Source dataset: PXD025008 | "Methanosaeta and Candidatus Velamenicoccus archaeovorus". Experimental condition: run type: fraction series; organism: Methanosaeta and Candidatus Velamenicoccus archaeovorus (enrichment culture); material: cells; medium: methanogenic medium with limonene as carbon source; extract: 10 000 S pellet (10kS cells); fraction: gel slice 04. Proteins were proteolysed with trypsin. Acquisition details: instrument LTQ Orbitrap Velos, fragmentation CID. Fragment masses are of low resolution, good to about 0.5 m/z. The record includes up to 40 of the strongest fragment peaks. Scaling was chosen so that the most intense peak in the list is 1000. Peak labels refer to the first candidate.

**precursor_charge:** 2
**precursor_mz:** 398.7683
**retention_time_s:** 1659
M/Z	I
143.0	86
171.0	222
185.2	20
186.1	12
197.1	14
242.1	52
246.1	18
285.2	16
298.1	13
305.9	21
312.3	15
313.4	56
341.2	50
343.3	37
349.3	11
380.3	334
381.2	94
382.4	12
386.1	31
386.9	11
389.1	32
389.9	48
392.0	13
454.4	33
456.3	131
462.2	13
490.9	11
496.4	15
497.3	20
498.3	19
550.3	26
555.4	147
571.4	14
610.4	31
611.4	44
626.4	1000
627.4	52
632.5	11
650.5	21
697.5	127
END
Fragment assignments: {"y3+": 343.3, "y4+": 456.3, "y5+": 555.4, "y6+": 626.4, "y7+": 697.5, "b2+": 171.0, "b3+": 242.1, "b4+": 341.2, "b5+": 454.4, "b7+": 650.5, "a2+": 143.0, "precursor-H2O++": 389.9, "y6+ isotope": 627.4}
Candidate sequences: {"VAAVLPVK": 0.99}
Molecular formula: C38H69N9O9
Calculated monoisotopic mass: 795.5218 Da
Precursor mass error: +0.3 ppm
Bond coverage: 6 of 7
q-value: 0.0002
Order taken from the database: P6-V7